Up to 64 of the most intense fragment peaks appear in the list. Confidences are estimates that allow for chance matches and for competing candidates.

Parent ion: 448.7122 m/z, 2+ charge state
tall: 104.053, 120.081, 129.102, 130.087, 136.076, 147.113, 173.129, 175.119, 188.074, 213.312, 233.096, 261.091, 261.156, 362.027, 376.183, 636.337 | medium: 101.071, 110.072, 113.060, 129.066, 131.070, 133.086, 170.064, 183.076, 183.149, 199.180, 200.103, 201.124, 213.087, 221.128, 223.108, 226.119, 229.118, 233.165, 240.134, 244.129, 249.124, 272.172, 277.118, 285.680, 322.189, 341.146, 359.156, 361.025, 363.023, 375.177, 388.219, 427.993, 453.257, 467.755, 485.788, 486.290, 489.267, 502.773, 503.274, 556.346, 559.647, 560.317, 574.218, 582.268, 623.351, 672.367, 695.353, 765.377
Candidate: MEFIDNK
Confidence in the match: secure
PTMs: none; Molecular formula: C39H61N9O13S; Theoretical neutral mass: 895.4110 Da; Bonds covered: 6 of 6; Observed mass: 895.410 Da; Order not shown by the fragments: none
Peaks accounted for: immonium F at 120.081, y1-H2O at 129.102, y2 at 261.156, a2 at 233.096, y3 at 376.183, immonium M at 104.053, y5 at 636.337, y1 at 147.113, y1-NH3 at 130.087, b2 at 261.091, y4 at 489.267, y6 at 765.377, y2-NH3 at 244.129, y3-NH3 at 359.156

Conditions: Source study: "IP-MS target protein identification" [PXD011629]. Sample details: material: SDS-PAGE gel band of immunoprecipitate; treatment: immunoprecipitation with monoclonal antibody; extract: antibody pull-down, in-gel digest. Protein cleavage by trypsin. Fragmentation type: HCD.